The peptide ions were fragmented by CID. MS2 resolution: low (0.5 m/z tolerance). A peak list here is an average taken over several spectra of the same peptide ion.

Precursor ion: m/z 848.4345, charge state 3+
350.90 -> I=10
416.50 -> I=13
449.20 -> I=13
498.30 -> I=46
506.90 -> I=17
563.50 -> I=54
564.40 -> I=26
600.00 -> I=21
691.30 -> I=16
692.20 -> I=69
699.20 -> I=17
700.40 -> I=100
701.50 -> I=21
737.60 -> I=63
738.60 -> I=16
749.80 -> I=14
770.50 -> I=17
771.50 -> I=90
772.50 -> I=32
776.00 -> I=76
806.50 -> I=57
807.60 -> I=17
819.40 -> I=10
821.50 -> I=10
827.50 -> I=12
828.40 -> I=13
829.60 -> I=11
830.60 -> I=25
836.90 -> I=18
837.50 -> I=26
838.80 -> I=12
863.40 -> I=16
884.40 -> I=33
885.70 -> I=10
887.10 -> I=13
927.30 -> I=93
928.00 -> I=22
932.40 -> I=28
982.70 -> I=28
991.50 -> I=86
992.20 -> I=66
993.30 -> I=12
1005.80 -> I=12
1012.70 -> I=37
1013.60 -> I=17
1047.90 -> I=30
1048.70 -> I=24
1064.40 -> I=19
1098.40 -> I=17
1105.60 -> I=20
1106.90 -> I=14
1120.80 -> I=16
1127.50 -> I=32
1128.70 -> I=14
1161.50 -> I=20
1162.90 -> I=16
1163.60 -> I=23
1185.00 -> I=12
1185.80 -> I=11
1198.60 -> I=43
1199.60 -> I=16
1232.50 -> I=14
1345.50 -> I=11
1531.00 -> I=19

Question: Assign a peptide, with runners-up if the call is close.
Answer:
#1 FADDIEKINDAIADQLAHFLQR | very strong, 99%

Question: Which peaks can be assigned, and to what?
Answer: y_5 700.40 | y_16²⁺ 927.30 | y_6 771.50 | y_20³⁺ 776.00 | y_12²⁺ 692.20 | y_19³⁺ 737.60 | y_14²⁺ 806.50 | y_4 563.50 | y_10 1198.60 | y_8 1012.70 | y_7 884.40 | y_9 1127.50 | y_6+i 772.50 | y_18²⁺ 1047.90 | b_8 932.40 | y_4+i 564.40 | b_15²⁺ 830.60 | y_10²⁺ 600.00 | y_5+i 701.50 | b_10 1161.50 | y_19²⁺ 1105.60 | b_19²⁺ 1064.40 | y_18³⁺ 699.20 | y_8²⁺ 506.90 | y_8+i 1013.60 | y_10+i 1199.60 | b_6 691.30 | y_15²⁺ 863.40 | y_20²⁺ 1162.90 | y_13²⁺ 749.80 | y_9+i 1128.70 | b_11 1232.50 | y_3 416.50 | b_4 449.20 | b_16²⁺ 887.10 | b_21²⁺ 1185.00 | b_12 1345.50 | y_5²⁺ 350.90 | b_7 819.40 | b_15-H2O²⁺ 821.50